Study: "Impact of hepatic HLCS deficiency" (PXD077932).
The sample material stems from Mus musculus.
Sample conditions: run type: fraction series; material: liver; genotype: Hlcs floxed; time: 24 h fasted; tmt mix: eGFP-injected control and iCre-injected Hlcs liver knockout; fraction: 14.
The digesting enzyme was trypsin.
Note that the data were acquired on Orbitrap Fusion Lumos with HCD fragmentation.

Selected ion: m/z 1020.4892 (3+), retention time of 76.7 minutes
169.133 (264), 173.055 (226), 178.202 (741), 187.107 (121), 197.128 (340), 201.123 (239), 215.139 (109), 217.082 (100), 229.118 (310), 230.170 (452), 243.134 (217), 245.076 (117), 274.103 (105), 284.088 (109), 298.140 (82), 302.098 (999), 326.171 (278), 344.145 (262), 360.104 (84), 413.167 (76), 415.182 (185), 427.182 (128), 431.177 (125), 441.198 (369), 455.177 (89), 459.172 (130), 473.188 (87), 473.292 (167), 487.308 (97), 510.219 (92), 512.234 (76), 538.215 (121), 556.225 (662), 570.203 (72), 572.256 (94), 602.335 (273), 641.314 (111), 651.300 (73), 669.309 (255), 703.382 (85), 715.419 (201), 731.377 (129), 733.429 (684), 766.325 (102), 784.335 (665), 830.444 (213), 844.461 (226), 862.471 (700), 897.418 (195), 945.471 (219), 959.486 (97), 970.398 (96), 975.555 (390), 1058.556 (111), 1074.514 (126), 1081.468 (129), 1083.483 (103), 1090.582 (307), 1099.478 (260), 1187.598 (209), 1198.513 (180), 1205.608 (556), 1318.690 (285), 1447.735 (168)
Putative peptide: DGELPVEDDIDLSDVELDDLEK[+229.1629]DEL
Probability correct: 99%
Mass error: +0.4 ppm; Share of listed intensity explained: 72%; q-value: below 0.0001; Protein's organism: Mus musculus; Observed mass: 3058.446 Da
Identified fragments:
169.133 264 internal PV-CO
173.055 226 b2
178.202 741 unassigned
187.107 121 unassigned
197.128 340 internal PV
201.123 239 internal LS
215.139 109 unassigned
217.082 100 internal ED-CO
229.118 310 internal VE
230.170 452 cleaved tag
243.134 217 y2-H2O
245.076 117 internal ED
274.103 105 a3
284.088 109 b3-H2O
298.140 82 unassigned
302.098 999 b3
326.171 278 internal PVE
344.145 262 internal VED
360.104 84 internal EDD
413.167 76 unassigned
415.182 185 b4
427.182 128 unassigned
431.177 125 internal DLSD
441.198 369 internal PVED
455.177 89 unassigned
459.172 130 internal VEDD
473.188 87 internal EDDI
473.292 167 internal K[+229.1629]D
487.308 97 internal EK[+229.1629]
510.219 92 unassigned
512.234 76 b5
538.215 121 unassigned
556.225 662 internal PVEDD
570.203 72 unassigned
572.256 94 unassigned
602.335 273 internal EK[+229.1629]D
641.314 111 unassigned
651.300 73 unassigned
669.309 255 internal PVEDDI
703.382 85 unassigned
715.419 201 y4-H2O
731.377 129 internal EK[+229.1629]DE
733.429 684 y4
766.325 102 unassigned
784.335 665 unassigned
830.444 213 unassigned
844.461 226 y5-H2O
862.471 700 y5
897.418 195 unassigned
945.471 219 unassigned
959.486 97 unassigned
970.398 96 b9
975.555 390 y6
1058.556 111 unassigned
1074.514 126 unassigned
1081.468 129 unassigned
1083.483 103 b10
1090.582 307 y7
1099.478 260 unassigned
1187.598 209 y8-H2O
1198.513 180 b11
1205.608 556 y8
1318.690 285 y9
1447.735 168 y10